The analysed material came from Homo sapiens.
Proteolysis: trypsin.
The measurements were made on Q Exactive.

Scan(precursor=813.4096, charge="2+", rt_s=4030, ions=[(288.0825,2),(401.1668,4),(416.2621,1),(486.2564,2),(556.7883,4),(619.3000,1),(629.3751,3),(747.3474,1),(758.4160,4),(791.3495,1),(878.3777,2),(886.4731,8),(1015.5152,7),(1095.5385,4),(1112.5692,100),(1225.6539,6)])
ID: LDGDLPEQENVLQR (very high)
Modified residues: none
Elemental formula: C68H112N20O26
Error: -0.6 ppm
Share of listed intensity explained: 95%
Bonds covered: 7 of 13
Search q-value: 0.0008
Species: Homo sapiens
Interpreted peaks: {"int. DGD": 288.0825, "b4": 401.1668, "y3": 416.2621, "y9 2+": 556.7883, "y5": 629.3751, "y6": 758.4160, "y7": 886.4731, "y8": 1015.5152, "y9-NH3": 1095.5385, "y9": 1112.5692, "y10": 1225.6539}